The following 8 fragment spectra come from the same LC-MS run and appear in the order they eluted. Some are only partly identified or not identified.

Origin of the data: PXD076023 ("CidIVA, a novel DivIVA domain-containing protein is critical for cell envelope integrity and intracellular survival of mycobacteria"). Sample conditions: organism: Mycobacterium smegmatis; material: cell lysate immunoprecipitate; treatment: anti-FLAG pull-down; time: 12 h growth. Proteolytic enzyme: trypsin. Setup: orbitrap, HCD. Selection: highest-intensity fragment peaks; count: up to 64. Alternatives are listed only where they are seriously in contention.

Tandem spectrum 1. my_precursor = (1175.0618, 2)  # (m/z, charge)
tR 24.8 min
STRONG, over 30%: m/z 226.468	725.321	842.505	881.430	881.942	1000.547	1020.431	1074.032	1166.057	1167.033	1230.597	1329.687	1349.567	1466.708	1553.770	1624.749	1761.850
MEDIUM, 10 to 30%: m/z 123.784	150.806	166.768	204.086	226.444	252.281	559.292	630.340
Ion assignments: 559.292 is y5+ | 630.340 is y6+ +A | 1000.547 is y10+ | 1230.597 is y12+ +DD | 1329.687 is y13+ +V | 1466.708 is y14+ +H | 1553.770 is y15+ +S | 1761.850 is y17+ +HA | 881.430 is y17++ | 1074.032 is y21++ | 725.321 is b7+ | 1020.431 is b10+ +ASH | 1349.567 is b13+ +VDD | 1166.057 is precursor-H2O++
Likeliest peptide: SDGQTVHASHVDDSALVAGVNNR - 0.90
PTMs: none
Formula: C95H153N33O37
Precursor error: -0.6 ppm

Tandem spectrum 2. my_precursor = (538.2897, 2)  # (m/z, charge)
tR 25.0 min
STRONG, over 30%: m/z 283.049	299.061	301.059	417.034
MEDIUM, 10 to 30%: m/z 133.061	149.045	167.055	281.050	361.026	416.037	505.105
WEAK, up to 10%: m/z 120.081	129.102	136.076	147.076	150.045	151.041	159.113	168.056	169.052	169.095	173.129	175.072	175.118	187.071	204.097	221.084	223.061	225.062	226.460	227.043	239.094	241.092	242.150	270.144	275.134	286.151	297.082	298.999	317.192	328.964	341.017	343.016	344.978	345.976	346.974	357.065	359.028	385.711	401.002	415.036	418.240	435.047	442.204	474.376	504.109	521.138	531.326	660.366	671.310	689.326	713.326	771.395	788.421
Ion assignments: 175.118 is y1+ +R | 317.192 is y3+ +AA | 418.240 is y4+ +T | 531.326 is y5+ +L | 660.366 is y6+ +E | 788.421 is y7+ +Q | 175.072 is b2+ +SS | 771.395 is y7-NH3+ | 385.711 is y7-H2O++ | 270.144 is b3-H2O+ | 147.076 is a2+
Likeliest peptide: SSLQELTAAR - 0.90
PTMs: none
Formula: C44H78N14O17
Precursor error: -1.9 ppm

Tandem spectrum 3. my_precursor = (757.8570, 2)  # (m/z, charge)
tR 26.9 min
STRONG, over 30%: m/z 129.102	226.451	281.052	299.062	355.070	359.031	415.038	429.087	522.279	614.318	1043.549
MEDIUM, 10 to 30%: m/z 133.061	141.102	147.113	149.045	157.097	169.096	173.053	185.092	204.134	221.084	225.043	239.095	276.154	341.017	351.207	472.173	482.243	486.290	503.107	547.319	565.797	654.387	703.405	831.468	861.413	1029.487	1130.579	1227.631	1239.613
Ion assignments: 547.319 is y5+ | 703.405 is y7+ +GV | 831.468 is y9+ +GA | 1043.549 is y11+ +PD | 522.279 is y11++ | 1130.579 is y12+ +S | 565.797 is y12++ | 1227.631 is y13+ +P | 614.318 is y13++ | 173.053 is b2+ +DG | 472.173 is b5+ +DPS
Likeliest peptide: DGDPSPDGAGVLTSAR - 0.90
PTMs: none
Formula: C61H99N19O26
Precursor error: -0.9 ppm

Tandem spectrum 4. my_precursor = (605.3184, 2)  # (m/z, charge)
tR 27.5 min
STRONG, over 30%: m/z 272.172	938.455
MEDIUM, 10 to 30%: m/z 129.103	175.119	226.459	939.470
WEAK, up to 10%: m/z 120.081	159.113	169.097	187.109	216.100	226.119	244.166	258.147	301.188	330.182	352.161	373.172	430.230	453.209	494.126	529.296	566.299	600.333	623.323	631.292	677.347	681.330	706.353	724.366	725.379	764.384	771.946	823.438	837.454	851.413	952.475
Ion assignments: 175.119 is y1+ +R | 272.172 is y2+ +P | 623.323 is y5+ +HVD | 837.454 is y7+ +LT | 952.475 is y8+ +D | 258.147 is b3+ +SGI | 373.172 is b4+ +D | 724.366 is b7+ +LTH | 823.438 is b8+ +V | 938.455 is b9+ +D | 706.353 is b7-H2O+ | 352.161 is int(HVD) | 453.209 is int(THVD)
Likeliest peptide: SGIDLTHVDPR - 0.90
PTMs: none
Formula: C51H84N16O18
Precursor error: +6.0 ppm

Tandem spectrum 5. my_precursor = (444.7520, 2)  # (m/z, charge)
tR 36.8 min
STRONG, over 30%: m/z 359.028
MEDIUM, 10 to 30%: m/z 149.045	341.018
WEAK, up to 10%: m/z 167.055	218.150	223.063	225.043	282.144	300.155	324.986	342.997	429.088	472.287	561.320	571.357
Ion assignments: 561.320 is y5+
Likeliest peptide: LDVLAMAR - 0.60

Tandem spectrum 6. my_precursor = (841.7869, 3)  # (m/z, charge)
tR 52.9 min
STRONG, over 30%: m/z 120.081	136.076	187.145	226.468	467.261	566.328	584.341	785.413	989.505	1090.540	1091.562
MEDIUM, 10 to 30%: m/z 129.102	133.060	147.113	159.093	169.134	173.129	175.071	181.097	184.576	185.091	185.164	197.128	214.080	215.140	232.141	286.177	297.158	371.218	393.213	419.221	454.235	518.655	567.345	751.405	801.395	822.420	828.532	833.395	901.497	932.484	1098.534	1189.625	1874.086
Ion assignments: 232.141 is y2+ +GR | 785.413 is y7+ | 393.213 is y7++ | 932.484 is y8+ +F | 989.505 is y9+ +G | 1090.540 is y10+ +T | 1189.625 is y11+ +V | 215.140 is b2+ +TI | 286.177 is b3+ +A | 584.341 is b7+ | 197.128 is b2-H2O+ | 467.261 is b6-H2O+ | 566.328 is b7-H2O+ | 187.145 is a2+ | 120.081 is imm. F
Likeliest peptide: TIAAAGVPVTPVEQVTGFPEVLDGR - 0.90
PTMs: none
Formula: C113H183N29O36
Precursor error: +0.3 ppm

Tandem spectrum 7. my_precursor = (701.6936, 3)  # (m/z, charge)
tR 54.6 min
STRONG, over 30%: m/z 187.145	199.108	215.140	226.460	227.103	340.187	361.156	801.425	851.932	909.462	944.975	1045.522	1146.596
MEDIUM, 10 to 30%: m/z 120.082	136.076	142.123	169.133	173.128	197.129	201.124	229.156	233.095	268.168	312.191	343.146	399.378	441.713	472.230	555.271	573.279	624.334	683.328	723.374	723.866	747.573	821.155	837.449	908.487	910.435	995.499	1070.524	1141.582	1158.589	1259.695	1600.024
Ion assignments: 837.449 is y7+ | 908.487 is y8+ +A | 1146.596 is y10+ +TH | 1259.695 is y11+ +L | 723.374 is y13++ +DA | 801.425 is y15++ +GV | 851.932 is y16++ +T | 909.462 is y17++ +D | 944.975 is y18++ +A | 995.499 is y19++ +T | 215.140 is b2+ +LT | 197.129 is b2-H2O+ | 268.168 is b3-H2O+ | 187.145 is a2+ | 136.076 is imm. Y
Likeliest peptide: LTADTGVDALTHAIEAYVSR - 0.99
PTMs: none
Formula: C91H147N25O32
Precursor error: -2.6 ppm

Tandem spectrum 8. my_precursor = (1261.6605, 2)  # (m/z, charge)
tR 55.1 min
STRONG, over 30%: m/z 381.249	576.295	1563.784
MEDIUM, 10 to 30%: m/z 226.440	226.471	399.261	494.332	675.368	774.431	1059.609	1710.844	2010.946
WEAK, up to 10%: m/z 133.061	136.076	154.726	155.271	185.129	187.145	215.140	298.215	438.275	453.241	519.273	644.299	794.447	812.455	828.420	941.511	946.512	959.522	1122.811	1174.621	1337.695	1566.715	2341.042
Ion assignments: 519.273 is y5+ | 576.295 is y6+ +G | 675.368 is y7+ +V | 774.431 is y8+ +V | 946.512 is y10+ +TA | 1059.609 is y11+ +L | 1174.621 is y12+ +D | 1337.695 is y13+ +Y | 1563.784 is y15+ +PE | 1710.844 is y16+ +F | 2010.946 is y19+ +GDQ | 185.129 is b2+ +AL | 298.215 is b3+ +L | 399.261 is b4+ +T | 812.455 is b8+ | 959.522 is b9+ +F | 381.249 is b4-H2O+ | 494.332 is b5-H2O+ | 794.447 is b8-H2O+ | 941.511 is b9-H2O+ | 187.145 is int(LT-CO) | 215.140 is int(LT) | 136.076 is imm. Y
Likeliest peptide: ALLTIGDQFPEYDLTAVVGGDLSK - 0.99
PTMs: none
Formula: C114H180N26O38
Precursor error: +4.5 ppm